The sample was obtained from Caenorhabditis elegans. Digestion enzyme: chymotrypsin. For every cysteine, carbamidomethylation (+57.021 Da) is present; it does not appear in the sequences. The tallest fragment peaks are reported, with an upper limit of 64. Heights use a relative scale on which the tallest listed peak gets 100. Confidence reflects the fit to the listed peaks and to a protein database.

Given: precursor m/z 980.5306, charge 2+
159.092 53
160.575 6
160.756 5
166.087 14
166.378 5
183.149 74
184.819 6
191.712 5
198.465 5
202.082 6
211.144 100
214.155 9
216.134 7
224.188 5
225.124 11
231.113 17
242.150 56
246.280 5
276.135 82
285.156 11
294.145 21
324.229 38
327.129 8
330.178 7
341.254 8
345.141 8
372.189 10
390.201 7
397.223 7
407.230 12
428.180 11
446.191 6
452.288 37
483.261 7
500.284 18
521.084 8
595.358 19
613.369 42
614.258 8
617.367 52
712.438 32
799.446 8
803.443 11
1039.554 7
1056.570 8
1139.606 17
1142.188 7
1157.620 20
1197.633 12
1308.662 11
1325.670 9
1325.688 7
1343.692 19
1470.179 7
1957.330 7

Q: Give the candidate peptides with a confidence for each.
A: VANSKIVTNETWPLLQF
ID confidence: 99%
Other possibilities: n/a

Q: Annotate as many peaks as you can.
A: y1 = 166.087, y2 = 294.145, y3 = 407.230, y5 = 617.367, y6 = 803.443, b3 = 285.156, b4 = 372.189, b5 = 500.284, b6 = 613.369, b7 = 712.438, b10 = 1056.570, b11 = 1157.620, b12 = 1343.692, y2-H2O = 276.135, y3-NH3 = 390.201, b5-NH3 = 483.261, b6-H2O = 595.358, b10-NH3 = 1039.554, b11-H2O = 1139.606, b12-H2O = 1325.688, internal PLL = 324.229, internal TNE-H2O = 327.129, internal NSK = 330.178, internal KIV = 341.254, internal TNE = 345.141, internal WPL = 397.223, internal TNET = 446.191, internal PLLQ = 452.288, Imm-W = 159.092